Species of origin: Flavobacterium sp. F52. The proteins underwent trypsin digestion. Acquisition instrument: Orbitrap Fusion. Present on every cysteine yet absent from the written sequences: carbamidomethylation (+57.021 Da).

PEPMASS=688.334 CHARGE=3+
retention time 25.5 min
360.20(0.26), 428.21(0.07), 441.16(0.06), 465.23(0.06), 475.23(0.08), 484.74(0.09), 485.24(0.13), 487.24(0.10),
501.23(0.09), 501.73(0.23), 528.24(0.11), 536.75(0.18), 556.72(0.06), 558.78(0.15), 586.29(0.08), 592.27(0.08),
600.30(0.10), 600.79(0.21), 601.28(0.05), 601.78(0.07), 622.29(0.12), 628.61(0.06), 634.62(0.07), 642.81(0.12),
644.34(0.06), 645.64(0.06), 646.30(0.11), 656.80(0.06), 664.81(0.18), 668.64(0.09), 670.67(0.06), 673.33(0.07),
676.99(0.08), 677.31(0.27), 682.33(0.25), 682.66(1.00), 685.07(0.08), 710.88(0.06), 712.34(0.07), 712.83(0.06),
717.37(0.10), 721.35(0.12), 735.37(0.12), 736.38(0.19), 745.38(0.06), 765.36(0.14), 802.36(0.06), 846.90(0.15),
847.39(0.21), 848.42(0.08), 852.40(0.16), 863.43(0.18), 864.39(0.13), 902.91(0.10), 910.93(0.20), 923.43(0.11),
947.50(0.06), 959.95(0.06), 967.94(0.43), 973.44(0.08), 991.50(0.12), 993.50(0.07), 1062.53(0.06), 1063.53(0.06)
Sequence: KNQYSGWHAQQLFDQGR
Probability: 99%
Also possible: none
Matched intensity: 59%
Bonds covered: 12 of 16
Observed mass: 2061.980 Da
Order taken from the database: S5-W7, Q15-R17
Peak labels:
ion	m/z
y3	360.20
y4	475.23
y5	622.29
y6	735.37
y7	863.43
y8	991.50
y9	1062.53
y10²⁺	600.30
y13²⁺	765.36
y14²⁺	846.90
y15²⁺	910.93
y16²⁺	967.94
b7	864.39
b8²⁺	501.23
b9²⁺	536.75
b11²⁺	664.81
b12²⁺	721.35
b14²⁺	852.40
y6-H2O	717.37
y8-H2O²⁺	487.24
b9-NH3²⁺	528.24
b10-NH3²⁺	592.27
b12-H2O²⁺	712.34
b12-NH3²⁺	712.83
parent-H2O³⁺	682.33
parent-NH3³⁺	682.66
y14²⁺ 13C	847.39
y9 13C	1063.53